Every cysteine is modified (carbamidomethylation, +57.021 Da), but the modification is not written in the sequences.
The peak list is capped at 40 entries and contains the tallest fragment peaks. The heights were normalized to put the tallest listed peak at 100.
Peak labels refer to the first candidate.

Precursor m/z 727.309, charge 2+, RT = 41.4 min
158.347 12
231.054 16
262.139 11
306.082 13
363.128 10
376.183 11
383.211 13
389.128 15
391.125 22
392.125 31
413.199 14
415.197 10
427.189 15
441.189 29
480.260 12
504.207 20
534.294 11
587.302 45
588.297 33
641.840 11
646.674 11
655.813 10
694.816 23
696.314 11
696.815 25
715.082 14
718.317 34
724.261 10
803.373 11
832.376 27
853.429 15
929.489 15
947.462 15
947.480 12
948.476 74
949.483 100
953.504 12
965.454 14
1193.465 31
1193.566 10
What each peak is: {"262.139": "y2", "587.302": "y5", "832.376": "y7", "1193.465": "y10", "376.183": "b3", "718.317": "prec-H2O²⁺"}
Leading candidate: FIDDMNMPEVDK, 75%
Observed mass: 1452.603 Da

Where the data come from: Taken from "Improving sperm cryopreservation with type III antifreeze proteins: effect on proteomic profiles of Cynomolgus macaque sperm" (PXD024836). The sample: organism: Macaca fascicularis; material: sperm. Peptides were generated by digestion with trypsin. Run on timsTOF Pro.